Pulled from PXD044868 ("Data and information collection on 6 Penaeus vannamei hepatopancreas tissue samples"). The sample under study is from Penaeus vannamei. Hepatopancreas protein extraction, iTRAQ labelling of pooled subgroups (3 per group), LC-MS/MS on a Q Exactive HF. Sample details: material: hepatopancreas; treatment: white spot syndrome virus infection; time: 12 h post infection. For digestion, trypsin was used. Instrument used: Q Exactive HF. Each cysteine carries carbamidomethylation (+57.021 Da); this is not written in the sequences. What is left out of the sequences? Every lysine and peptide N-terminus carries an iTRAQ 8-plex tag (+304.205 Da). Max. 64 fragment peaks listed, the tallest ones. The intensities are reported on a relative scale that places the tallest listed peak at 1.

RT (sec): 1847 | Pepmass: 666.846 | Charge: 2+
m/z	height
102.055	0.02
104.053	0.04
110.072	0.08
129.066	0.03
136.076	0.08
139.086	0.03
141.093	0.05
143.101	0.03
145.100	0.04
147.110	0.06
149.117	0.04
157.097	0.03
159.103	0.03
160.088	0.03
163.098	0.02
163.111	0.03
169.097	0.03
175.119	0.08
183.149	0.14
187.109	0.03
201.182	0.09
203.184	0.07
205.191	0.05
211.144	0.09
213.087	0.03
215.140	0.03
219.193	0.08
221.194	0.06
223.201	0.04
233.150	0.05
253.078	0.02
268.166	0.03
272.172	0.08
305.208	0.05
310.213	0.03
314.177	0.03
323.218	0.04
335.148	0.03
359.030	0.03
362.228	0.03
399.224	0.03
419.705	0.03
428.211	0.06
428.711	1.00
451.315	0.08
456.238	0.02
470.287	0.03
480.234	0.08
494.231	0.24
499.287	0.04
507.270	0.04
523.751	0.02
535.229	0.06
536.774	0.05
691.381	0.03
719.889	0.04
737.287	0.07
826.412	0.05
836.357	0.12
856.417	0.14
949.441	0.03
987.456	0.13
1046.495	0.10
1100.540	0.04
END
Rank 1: GHGAGGDMILT
P(correct): 0.95
Chemical formula: C49[13C]7H93N16[15N]O18S | Theoretical neutral mass: 1331.6810 Da | Bonds covered: 5 of 10 | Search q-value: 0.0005 | Observed mass: 1331.677 Da | Termini: one end was not made by the enzyme | Order taken from the database: G3-D7, L10-T11
Identified fragments: 102.055 = y1-H2O, 104.053 = immonium M, 110.072 = immonium H, 129.066 = internal GA, 215.140 = y2-H2O, 233.150 = y2, 362.228 = b1, 419.705 = b7-H2O++, 428.711 = b7++, 494.231 = b8++, 499.287 = b2, 856.417 = b7, 987.456 = b8, 1100.540 = b9